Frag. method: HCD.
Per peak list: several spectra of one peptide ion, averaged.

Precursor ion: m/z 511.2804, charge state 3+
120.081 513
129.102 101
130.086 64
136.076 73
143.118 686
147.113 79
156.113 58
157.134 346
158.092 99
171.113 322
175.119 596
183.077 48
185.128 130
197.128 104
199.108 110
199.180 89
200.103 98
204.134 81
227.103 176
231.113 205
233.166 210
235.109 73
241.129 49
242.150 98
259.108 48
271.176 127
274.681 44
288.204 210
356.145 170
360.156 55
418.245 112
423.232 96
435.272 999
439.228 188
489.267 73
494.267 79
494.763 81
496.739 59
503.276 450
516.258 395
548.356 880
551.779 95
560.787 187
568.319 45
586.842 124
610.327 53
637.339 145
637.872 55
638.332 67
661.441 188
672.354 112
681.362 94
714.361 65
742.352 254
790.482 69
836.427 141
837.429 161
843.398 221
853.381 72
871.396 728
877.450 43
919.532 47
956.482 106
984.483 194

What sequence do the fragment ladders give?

Given a precursor m/z of 511.2804 and a charge of 3+, the neutral mass equals 1530.819 Da.

With water plus a proton (19.018) as the starting point, the y ladder from the C-terminus reads:
y1 175.119: +156.101 = R
y2 288.204: +113.085 = L/I
y3 435.272: +147.068 = F
y4 548.356: +113.084 = L/I
y5 661.441: +113.085 = L/I
y6 790.482: +129.041 = E
y7 919.532: +129.050 = E
Remaining mass between the last y ion and MH+: 612.29 = an unresolved gap

b ladder from the N-terminus, baseline proton = 1.007:
b2 259.108: +258.101 = a mass that would fit E + E
b3 360.156: +101.048 = T
b4 516.258: +156.102 = R
b6 742.352: +226.094 = possibly E + P (order not shown)
b7 871.396: +129.044 = E
b8 984.483: +113.087 = L/I

b 516.258 plus y 919.532 differs from the neutral mass plus two protons by 97.04 = P

Sequence with mass gaps: {258.101}TRPEELLFLR. I and L are not distinguished.

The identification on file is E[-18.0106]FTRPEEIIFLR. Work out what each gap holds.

The gap of 258.101 is E[-18.0106]F, calculated 258.100.
Total: 1530.819 Da calculated, 1530.819 Da from the precursor.

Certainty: confident, 99%
Annotation: 120.081: imm F | 158.092: y1-NH3 | 175.119: y1 | 199.108: int. PE-CO | 227.103: int. PE | 231.113: a2 | 259.108: b2 | 271.176: y2-NH3 | 274.681: y4(2+) | 288.204: y2 | 356.145: int. PEE | 360.156: b3 | 418.245: y3-NH3 | 435.272: y3 | 516.258: b4 | 548.356: y4 | 586.842: y9(2+) | 661.441: y5 | 714.361: a6 | 742.352: b6 | 790.482: y6 | 843.398: a7 | 853.381: b7-H2O | 871.396: b7 | 919.532: y7 | 956.482: a8 | 984.483: b8